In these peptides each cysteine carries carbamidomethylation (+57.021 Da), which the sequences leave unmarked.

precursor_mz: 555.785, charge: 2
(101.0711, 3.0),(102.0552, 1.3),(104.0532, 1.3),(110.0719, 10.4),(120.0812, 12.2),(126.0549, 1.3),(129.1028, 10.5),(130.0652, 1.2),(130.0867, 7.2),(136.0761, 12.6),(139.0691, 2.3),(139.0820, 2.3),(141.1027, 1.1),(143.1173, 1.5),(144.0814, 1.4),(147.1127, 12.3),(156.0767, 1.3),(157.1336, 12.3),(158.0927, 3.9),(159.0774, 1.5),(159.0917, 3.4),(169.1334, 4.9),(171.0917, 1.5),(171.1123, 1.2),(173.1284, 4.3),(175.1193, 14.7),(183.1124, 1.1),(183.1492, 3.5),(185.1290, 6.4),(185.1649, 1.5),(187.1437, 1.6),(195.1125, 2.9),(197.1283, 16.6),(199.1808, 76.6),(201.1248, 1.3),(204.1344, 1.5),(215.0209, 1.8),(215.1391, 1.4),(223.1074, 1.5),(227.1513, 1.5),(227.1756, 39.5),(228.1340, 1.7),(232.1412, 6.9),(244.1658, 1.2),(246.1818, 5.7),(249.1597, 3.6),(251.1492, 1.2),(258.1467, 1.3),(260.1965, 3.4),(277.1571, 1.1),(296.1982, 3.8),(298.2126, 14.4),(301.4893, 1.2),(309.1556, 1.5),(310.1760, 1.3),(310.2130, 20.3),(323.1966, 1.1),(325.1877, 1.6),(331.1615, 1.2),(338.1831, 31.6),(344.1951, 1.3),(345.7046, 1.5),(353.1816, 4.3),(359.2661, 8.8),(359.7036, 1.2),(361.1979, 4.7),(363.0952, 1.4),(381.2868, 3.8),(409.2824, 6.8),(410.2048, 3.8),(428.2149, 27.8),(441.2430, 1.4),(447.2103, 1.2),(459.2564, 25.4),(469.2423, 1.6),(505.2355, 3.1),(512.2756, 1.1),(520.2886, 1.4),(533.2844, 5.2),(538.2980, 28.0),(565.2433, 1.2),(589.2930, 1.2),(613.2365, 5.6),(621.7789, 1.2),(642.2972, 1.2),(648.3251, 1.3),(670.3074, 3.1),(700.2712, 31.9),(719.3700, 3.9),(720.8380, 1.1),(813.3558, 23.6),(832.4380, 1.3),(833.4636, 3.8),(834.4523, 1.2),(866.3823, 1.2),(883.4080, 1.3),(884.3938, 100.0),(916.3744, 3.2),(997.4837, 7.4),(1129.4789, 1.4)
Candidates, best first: {"LIALSCDYR": "high, 99%"}
Formula: C48H79N13O15S
Calculated mass: 1109.5539 Da
Matched intensity: 54%
Cleavages seen: 7 of 8
Measured neutral mass: 1109.555 Da
Peptide ends: one end was not made by the enzyme
Fragment assignments: 175.1193: y1; 338.1831: y2; 613.2365: y4; 700.2712: y5; 813.3558: y6; 884.3938: y7; 997.4837: y8; 227.1756: b2; 298.2126: b3; 158.0927: y1-NH3; 866.3823: y7-H2O; 199.1808: a2; 157.1336: int(IA-CO); 173.1284: int(LS-CO); 183.1124: int(LS-H2O); 185.1290: int(IA); 201.1248: int(LS); 363.0952: int(SCD); 136.0761: Y immonium

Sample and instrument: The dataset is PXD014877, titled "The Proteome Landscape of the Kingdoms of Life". Experimental condition: organism: Gallus gallus; fraction: high-pH fraction 7. The protease here was trypsin. Fragmentation: HCD; instrument: Q Exactive.